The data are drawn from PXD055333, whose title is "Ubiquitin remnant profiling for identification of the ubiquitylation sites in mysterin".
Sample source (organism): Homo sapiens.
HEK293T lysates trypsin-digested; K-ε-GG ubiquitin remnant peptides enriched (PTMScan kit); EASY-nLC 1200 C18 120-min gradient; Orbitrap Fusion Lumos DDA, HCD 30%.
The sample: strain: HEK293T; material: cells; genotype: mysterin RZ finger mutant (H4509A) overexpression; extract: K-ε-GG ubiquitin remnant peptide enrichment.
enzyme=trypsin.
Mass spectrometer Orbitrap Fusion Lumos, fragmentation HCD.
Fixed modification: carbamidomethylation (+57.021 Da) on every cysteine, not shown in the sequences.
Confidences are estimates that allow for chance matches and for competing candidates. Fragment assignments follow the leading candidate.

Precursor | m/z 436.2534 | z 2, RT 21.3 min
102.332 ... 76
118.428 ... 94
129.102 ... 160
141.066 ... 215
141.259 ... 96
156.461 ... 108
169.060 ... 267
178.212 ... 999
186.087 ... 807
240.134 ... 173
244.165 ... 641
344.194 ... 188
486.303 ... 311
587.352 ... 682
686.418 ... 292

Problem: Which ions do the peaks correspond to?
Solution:
244.165: y2+
486.303: y3+
587.352: y4+
686.418: y5+
186.087: b2+
129.102: y1-H2O+
169.060: b2-NH3+
344.194: internal TK(+114.04)

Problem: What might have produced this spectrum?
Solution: ANVTK(+114.04)PK 99%